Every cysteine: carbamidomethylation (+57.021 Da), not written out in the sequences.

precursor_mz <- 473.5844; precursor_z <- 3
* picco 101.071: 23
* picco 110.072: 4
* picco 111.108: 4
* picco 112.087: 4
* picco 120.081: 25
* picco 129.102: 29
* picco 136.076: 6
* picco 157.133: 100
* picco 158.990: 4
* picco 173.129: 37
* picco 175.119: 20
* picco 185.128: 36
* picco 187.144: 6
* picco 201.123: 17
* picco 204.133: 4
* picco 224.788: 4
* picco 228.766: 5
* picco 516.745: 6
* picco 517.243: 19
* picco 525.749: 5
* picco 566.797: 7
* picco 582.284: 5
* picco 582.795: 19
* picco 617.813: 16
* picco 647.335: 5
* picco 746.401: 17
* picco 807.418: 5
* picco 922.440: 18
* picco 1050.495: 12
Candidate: ALALQDQNDRFK (prob. 90%)
Monoisotopic mass: 1417.7314 Da
Share of listed intensity explained: 65%
Bonds covered: 4 of 11
Measured neutral mass: 1417.731 Da
Order taken from the database: A1-L2, A3-L4, Q7-K12
Matched peaks:
* picco 101.071: 23 (immonium Q)
* picco 110.072: 4 (unassigned)
* picco 111.108: 4 (unassigned)
* picco 112.087: 4 (immonium R-NH3)
* picco 120.081: 25 (immonium F)
* picco 129.102: 29 (y1-H2O)
* picco 136.076: 6 (unassigned)
* picco 157.133: 100 (a2)
* picco 158.990: 4 (unassigned)
* picco 173.129: 37 (unassigned)
* picco 175.119: 20 (unassigned)
* picco 185.128: 36 (b2)
* picco 187.144: 6 (unassigned)
* picco 201.123: 17 (unassigned)
* picco 204.133: 4 (unassigned)
* picco 224.788: 4 (unassigned)
* picco 228.766: 5 (unassigned)
* picco 516.745: 6 (y8-H2O 2+)
* picco 517.243: 19 (y8-NH3 2+)
* picco 525.749: 5 (y8 2+)
* picco 566.797: 7 (unassigned)
* picco 582.284: 5 (unassigned)
* picco 582.795: 19 (unassigned)
* picco 617.813: 16 (y10 2+)
* picco 647.335: 5 (unassigned)
* picco 746.401: 17 (unassigned)
* picco 807.418: 5 (y6)
* picco 922.440: 18 (y7)
* picco 1050.495: 12 (y8)

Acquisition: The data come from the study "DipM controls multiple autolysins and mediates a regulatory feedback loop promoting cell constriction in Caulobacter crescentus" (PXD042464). The analysed material came from Caulobacter vibrioides. The sample: strain: NA1000 derivative; material: cells; extract: anti-FLAG co-immunoprecipitation after formaldehyde crosslinking. The peptides come from proteins digested with trypsin. Instrument and fragmentation method: Q Exactive Plus, HCD.